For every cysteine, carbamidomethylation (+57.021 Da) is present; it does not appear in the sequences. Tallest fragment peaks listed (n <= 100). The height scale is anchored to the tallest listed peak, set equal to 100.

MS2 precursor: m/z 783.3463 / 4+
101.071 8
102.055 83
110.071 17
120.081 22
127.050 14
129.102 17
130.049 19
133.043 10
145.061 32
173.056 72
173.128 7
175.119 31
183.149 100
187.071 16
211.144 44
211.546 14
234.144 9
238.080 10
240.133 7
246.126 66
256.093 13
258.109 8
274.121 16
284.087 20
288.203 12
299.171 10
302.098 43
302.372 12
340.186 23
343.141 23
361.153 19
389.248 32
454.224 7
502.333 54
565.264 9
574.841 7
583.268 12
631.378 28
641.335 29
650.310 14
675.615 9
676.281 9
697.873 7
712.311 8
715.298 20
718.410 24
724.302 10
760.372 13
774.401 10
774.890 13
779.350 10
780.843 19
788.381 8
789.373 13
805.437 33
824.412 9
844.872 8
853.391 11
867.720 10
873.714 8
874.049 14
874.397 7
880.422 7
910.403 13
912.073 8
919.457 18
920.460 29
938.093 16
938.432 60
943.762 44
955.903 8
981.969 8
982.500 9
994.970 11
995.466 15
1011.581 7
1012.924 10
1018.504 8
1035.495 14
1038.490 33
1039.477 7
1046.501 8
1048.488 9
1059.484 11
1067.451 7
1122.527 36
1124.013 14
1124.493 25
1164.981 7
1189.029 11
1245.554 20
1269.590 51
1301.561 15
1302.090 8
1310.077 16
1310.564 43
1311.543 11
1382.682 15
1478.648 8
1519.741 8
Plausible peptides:
* DGEPIENEEED(-18.01)DEKHIFSDDSSELTIR: very low, 30%
* DGEPIENEEEDD(-18.01)EKHIFSDDSSELTIR: very low, 30%
* DGEPIENEEEDDE(-18.01)KHIFSDDSSELTIR: very low, 20%
* something else: very low, 20%
Positional isomers that this scan does not fully resolve.
Measured neutral mass: 3129.356 Da
Annotated peaks, taking the likeliest candidate: [(175.119, "y1"), (288.203, "y2"), (389.248, "y3"), (502.333, "y4"), (631.378, "y5"), (718.410, "y6"), (805.437, "y7"), (920.460, "y8"), (1035.495, "y9"), (1122.527, "y10"), (1269.590, "y11"), (1382.682, "y12"), (1519.741, "y13"), (760.372, "y13²⁺"), (824.412, "y14²⁺"), (994.970, "y17²⁺"), (1059.484, "y18²⁺"), (1124.013, "y19²⁺"), (1245.554, "y21²⁺"), (1310.077, "y22²⁺"), (873.714, "y22³⁺"), (943.762, "y24³⁺"), (173.056, "b2"), (302.098, "b3"), (1478.648, "b26²⁺"), (880.422, "y15-NH3²⁺"), (1301.561, "y22-NH3²⁺"), (284.087, "b3-H2O"), (145.061, "a2"), (340.186, "internal EPI"), (454.224, "internal PIEN"), (583.268, "internal PIENE"), (712.311, "internal PIENEE"), (102.055, "E immonium"), (110.071, "H immonium"), (120.081, "F immonium"), (874.049, "y22³⁺ M+1"), (874.397, "y22³⁺ M+2"), (995.466, "y17²⁺ M+1"), (1310.564, "y22²⁺ M+1")]

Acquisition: Species listed for the study: Mus musculus and Rattus norvegicus. The sample: material: brain membrane fraction; treatment: none (input membranes); method: Q Exactive HF-X, HCD top25. Proteins were cut into peptides with trypsin. Fragmentation by HCD.